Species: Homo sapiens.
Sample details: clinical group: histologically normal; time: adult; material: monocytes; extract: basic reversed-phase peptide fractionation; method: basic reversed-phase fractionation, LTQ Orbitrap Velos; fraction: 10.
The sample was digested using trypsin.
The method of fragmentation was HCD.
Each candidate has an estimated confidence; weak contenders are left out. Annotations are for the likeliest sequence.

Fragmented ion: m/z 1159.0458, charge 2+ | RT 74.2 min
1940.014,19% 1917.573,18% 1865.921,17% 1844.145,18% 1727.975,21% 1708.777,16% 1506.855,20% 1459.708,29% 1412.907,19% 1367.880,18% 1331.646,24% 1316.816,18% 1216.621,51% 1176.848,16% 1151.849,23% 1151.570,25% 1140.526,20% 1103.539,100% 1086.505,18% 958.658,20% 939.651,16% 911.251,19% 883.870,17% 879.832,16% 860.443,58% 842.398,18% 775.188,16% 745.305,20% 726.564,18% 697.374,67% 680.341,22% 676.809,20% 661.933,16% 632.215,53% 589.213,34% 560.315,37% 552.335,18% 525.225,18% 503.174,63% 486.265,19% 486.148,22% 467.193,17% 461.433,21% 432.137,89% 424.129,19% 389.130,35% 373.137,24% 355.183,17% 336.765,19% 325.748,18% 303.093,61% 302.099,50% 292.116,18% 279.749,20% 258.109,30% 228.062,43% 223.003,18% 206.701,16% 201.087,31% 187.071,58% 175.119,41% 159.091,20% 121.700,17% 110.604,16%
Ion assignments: 1103.54 -> y(9) | 432.14 -> b(4) | 697.37 -> y(6) | 503.17 -> b(5) | 303.09 -> b(3) | 860.44 -> y(7) | 187.07 -> int GE | 632.22 -> b(6) | 1216.62 -> y(10) | 302.10 -> int DGE | 228.06 -> b(2)-H2O | 175.12 -> y(1) | 560.32 -> y(5) | 201.09 -> int EA | 258.11 -> int GEA | 1459.71 -> y(12) | 1331.65 -> y(11) | 373.14 -> int DGEA | 680.34 -> y(6)-NH3 | 745.31 -> b(7) | 159.09 -> W immonium | 486.27 -> y(4)-NH3 | 1086.51 -> y(9)-NH3
Shortlist:
#1 [+43.0058]-SDGEAELLQDLGWYHGNLTR 0.99
Modifications: carbamylation on the N-terminus
Calculated monoisotopic mass: 2316.0771 Da
Precursor error: -0.0 ppm
Share of listed intensity explained: 56%
Bond coverage: 13 of 19
Taxon: Homo sapiens
Measured neutral mass: 2316.077 Da
Order not shown by the fragments: S1-G3, G12-W13, G16-T19